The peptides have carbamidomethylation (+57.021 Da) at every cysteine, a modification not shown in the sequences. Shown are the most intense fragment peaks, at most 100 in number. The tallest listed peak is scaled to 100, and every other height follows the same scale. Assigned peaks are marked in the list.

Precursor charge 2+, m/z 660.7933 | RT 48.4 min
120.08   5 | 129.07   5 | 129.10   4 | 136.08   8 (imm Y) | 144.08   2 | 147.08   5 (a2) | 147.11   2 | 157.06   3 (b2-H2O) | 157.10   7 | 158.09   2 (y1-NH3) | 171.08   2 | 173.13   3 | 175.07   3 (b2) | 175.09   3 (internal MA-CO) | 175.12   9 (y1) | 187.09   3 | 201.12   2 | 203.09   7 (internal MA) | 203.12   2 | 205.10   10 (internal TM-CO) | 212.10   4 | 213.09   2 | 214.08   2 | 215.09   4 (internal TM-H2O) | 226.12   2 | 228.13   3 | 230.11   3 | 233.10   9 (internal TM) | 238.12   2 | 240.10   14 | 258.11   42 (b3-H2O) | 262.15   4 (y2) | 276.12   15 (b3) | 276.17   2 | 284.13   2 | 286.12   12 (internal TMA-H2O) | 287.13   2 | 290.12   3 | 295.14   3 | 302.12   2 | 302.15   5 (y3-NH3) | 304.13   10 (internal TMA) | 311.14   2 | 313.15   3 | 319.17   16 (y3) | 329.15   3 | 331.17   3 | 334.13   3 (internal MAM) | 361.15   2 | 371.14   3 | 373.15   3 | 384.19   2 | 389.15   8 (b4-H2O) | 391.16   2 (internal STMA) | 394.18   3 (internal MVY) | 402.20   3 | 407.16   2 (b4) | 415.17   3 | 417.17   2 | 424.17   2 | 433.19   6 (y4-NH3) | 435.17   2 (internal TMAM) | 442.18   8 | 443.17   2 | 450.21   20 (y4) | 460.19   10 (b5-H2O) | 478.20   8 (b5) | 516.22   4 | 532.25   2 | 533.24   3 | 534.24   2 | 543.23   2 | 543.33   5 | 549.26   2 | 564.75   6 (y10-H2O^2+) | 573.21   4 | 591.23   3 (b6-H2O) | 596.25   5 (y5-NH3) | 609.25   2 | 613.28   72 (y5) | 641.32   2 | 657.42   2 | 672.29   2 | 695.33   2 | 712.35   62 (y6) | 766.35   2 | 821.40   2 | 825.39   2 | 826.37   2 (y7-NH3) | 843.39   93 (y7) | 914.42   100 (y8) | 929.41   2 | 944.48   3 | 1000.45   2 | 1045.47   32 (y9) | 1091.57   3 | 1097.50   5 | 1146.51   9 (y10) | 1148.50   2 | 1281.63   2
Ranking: {"SSTMAMVYMGSR": "99%"}
Mods: none | Chemical formula: C53H89N15O18S3 | Monoisotopic mass: 1319.5672 Da | Bonds covered: 10 of 11 | Species: Homo sapiens | Neutral mass: 1319.572 Da

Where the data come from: Derived from Homo sapiens. Precursors were fragmented using HCD.